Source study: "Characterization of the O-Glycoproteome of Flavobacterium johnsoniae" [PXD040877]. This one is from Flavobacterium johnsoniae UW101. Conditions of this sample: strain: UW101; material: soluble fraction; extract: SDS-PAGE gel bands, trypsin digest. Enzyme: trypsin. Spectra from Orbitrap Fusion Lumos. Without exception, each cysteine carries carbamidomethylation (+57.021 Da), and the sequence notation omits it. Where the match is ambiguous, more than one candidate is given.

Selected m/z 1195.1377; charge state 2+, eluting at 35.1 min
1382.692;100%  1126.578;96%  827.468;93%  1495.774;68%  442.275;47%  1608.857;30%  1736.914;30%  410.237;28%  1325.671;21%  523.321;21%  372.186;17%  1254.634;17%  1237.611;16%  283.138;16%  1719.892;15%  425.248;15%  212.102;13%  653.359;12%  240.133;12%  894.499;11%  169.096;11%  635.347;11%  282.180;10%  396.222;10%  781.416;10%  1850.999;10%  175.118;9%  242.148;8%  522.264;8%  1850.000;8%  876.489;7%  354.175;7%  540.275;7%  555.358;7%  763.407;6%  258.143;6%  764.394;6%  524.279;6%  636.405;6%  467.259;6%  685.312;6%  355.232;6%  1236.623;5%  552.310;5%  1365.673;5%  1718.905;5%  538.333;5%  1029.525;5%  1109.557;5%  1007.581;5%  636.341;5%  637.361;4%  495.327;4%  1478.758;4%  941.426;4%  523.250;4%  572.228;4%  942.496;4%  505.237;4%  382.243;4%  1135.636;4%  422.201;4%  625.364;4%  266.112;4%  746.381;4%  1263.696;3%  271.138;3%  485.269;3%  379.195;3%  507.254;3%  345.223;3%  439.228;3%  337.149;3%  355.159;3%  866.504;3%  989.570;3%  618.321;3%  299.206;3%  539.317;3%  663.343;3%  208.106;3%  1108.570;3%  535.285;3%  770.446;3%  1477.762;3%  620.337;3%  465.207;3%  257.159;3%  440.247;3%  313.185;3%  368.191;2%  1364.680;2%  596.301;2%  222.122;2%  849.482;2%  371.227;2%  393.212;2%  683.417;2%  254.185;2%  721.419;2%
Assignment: EKNPAIQIIGAQPSDGSQIPGIR, high, 99%
Monoisotopic mass: 2388.2761 Da; Intensity explained: 89%; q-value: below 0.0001; Species: Flavobacterium johnsoniae; Observed mass: 2388.261 Da
Annotated peaks: 175.118 y1 +R; 345.223 y3 +GI; 442.275 y4 +P; 555.358 y5 +I; 683.417 y6 +Q; 770.446 y7 +S; 827.468 y8 +G; 942.496 y9 +D; 1029.525 y10 +S; 1126.578 y11 +P; 1254.634 y12 +Q; 1325.671 y13 +A; 663.343 y13^2+; 1382.692 y14 +G; 1495.774 y15 +I; 1608.857 y16 +I; 1736.914 y17 +Q; 1850.000 y18 +I; 258.143 b2 +EK; 372.186 b3 +N; 540.275 b5 +PA; 653.359 b6 +I; 781.416 b7 +Q; 894.499 b8 +I; 1007.581 b9 +I; 1135.636 b11 +GA; 1263.696 b12 +Q; 425.248 y4-NH3; 538.333 y5-NH3; 1108.570 y11-H2O; 1109.557 y11-NH3; 1236.623 y12-H2O; 1237.611 y12-NH3; 1364.680 y14-H2O; 1365.673 y14-NH3; 1477.762 y15-H2O; 1478.758 y15-NH3; 1718.905 y17-H2O; 1719.892 y17-NH3; 240.133 b2-H2O; 354.175 b3-H2O; 355.159 b3-NH3; 522.264 b5-H2O; 523.250 b5-NH3; 635.347 b6-H2O; 763.407 b7-H2O; 764.394 b7-NH3; 876.489 b8-H2O; 989.570 b9-H2O; 625.364 a6; 866.504 a8; 169.096 int. PA; 212.102 int. NP; 242.148 int. IQ; 282.180 int. PAI; 283.138 int. NPA; 313.185 int. AIQ; 355.232 int. IQI; 396.222 int. NPAI; 410.237 int. PAIQ; 523.321 int. PAIQI; 572.228 int. PSDGSQ; 636.405 int. PAIQII; 1850.999 y18 isotope